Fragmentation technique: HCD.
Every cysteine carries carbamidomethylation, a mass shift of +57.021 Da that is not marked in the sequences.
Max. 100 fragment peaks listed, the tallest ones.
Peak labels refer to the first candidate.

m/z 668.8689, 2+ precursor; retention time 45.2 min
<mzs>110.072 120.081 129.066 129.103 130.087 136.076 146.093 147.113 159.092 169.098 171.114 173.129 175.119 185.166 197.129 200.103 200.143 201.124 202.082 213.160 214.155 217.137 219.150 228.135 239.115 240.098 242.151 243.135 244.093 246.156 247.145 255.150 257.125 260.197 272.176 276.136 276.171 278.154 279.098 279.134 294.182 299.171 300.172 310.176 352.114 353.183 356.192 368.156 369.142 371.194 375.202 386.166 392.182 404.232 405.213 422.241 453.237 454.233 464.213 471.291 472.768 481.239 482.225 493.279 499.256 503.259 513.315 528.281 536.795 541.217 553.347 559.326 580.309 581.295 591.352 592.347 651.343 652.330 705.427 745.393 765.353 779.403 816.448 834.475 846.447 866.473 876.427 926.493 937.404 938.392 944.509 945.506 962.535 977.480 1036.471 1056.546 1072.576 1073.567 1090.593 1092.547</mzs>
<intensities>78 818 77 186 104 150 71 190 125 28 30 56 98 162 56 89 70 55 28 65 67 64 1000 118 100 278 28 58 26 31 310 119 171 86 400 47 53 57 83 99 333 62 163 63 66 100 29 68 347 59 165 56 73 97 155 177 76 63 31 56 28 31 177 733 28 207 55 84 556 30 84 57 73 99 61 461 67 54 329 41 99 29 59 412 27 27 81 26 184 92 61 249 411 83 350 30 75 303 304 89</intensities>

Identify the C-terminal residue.
K, that is, lysine.

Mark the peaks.
- 147.11: y1 +K
- 294.18: y2 +F
- 422.24: y3 +Q
- 493.28: y4 +A
- 592.35: y5 +V
- 705.43: y6 +L
- 834.48: y7 +E
- 962.54: y8 +Q
- 1090.59: y9 +Q
- 247.15: b2 +FV
- 375.20: b3 +Q
- 503.26: b4 +Q
- 745.39: b6 +EL
- 129.10: y1-H2O
- 130.09: y1-NH3
- 276.17: y2-H2O
- 404.23: y3-H2O
- 405.21: y3-NH3
- 945.51: y8-NH3
- 472.77: y8-H2O++
- 1072.58: y9-H2O
- 1073.57: y9-NH3
- 536.80: y9-H2O++
- 219.15: a2
- 171.11: internal VA
- 185.17: internal LV-CO
- 200.10: internal AQ
- 213.16: internal LV
- 228.14: internal VQ
- 243.14: internal EL
- 257.13: internal QQ
- 276.14: internal QF
- 299.17: internal VAQ
- 353.18: internal QEL-H2O
- 356.19: internal VQQ
- 368.16: internal QQE-H2O
- 371.19: internal QEL
- 386.17: internal QQE
- 499.26: internal QQEL
- 120.08: Imm-F

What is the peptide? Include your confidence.
FVQQELVAQFK
Probability correct: 99%

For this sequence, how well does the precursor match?
The deviation from the calculated m/z of 668.8666 is +3.4 ppm.

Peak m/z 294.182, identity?
Identity of m/z 294.182: y2 - the last 2 residues (FK), charge 1+.

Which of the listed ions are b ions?
b2, b3, b4 and b6.